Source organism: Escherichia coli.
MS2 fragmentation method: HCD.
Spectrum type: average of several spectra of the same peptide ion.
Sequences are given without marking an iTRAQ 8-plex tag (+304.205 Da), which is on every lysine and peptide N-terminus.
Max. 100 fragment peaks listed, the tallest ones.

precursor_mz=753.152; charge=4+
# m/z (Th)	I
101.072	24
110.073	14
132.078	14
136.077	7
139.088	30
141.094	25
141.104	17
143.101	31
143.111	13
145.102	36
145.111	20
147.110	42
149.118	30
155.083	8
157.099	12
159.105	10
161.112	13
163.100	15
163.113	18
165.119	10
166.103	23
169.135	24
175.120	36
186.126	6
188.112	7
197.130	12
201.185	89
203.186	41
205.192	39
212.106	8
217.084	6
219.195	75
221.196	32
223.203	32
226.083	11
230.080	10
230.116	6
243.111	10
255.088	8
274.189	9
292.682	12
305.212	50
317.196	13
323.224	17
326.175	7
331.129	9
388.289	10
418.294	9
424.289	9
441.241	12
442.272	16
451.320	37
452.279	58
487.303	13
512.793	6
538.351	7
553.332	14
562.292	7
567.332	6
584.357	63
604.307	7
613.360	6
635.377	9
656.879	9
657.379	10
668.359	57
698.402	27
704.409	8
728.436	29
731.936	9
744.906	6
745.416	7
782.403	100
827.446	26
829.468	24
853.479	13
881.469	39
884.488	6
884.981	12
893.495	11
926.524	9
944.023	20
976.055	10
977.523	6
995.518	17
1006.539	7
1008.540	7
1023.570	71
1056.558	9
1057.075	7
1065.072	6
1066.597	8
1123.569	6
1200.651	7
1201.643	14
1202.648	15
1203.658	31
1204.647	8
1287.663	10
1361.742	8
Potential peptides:
- FTDNVNQTQSDKPVENPGIAAR - high, 99%
PTMs: only the fixed ones
Explained intensity: 44%
Cleavages seen: 18 of 21
Order not shown by the fragments: S10-D11, G18-I19
Fragment ions: 101.07 is imm Q | 159.11 is y3^2 | 175.12 is y1 | 292.68 is y6^2 | 305.21 is cleaved tag | 317.20 is y3 | 326.18 is PVE internal | 331.13 is TDN internal | 424.29 is a1 | 452.28 is b1 | 487.30 is y5 | 553.33 is b2 | 567.33 is y6-NH3 | 584.36 is y6 | 635.38 is SDK internal | 668.36 is b3 | 698.40 is y7 | 728.44 is y11^2 | 782.40 is b4 | 827.45 is y8 | 829.47 is y13^2 | 853.48 is a5 | 881.47 is b5 | 884.49 is y14-H2O^2 | 884.98 is y14-NH3^2 | 893.50 is y14^2 | 926.52 is y9 | 944.02 is y15^2 | 977.52 is b6-H2O | 995.52 is b6 | 1006.54 is y10-NH3 | 1023.57 is y10 | 1056.56 is y17-NH3^2 | 1057.08 is y17-NH3^2 iso1 | 1065.07 is y17^2 | 1123.57 is b7 | 1204.65 is b16-H2O^2